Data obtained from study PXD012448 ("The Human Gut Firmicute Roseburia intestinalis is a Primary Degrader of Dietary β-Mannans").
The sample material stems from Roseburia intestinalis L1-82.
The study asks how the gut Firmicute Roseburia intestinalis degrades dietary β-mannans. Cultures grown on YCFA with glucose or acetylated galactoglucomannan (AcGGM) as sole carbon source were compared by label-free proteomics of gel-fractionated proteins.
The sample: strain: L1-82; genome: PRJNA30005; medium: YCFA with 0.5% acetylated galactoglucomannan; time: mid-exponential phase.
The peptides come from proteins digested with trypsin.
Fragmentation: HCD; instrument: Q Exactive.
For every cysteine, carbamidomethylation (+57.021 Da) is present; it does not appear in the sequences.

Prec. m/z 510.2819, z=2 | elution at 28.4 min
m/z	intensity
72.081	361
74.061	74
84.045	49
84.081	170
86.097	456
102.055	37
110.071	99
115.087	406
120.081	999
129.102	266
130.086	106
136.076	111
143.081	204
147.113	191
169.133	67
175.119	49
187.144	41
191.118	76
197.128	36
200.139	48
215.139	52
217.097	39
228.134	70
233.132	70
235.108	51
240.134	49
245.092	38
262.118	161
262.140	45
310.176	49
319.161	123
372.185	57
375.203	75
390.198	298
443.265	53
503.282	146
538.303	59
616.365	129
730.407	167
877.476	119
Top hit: AAFNLIAGDK - almost certain
PTMs: none
Molecular formula: C46H74N12O14
Calculated monoisotopic mass: 1018.5447 Da
Precursor mass error: +4.4 ppm
Intensity explained: 74%
Bond coverage: 8 of 9
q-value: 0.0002
Measured neutral mass: 1018.549 Da
Assigned peaks: imm. F at 120.08, imm. L/I at 86.10, a2 at 115.09, y4 at 390.20, y1-H2O at 129.10, b2 at 143.08, y1 at 147.11, imm. K-NH3 at 84.08, y7 at 730.41, FN internal at 262.12, y5 at 503.28, y6 at 616.37, y3 at 319.16, y8 at 877.48, y1-NH3 at 130.09, FNL internal at 375.20, NL internal at 228.13, y4-H2O at 372.19, NL-CO internal at 200.14, y2 at 262.14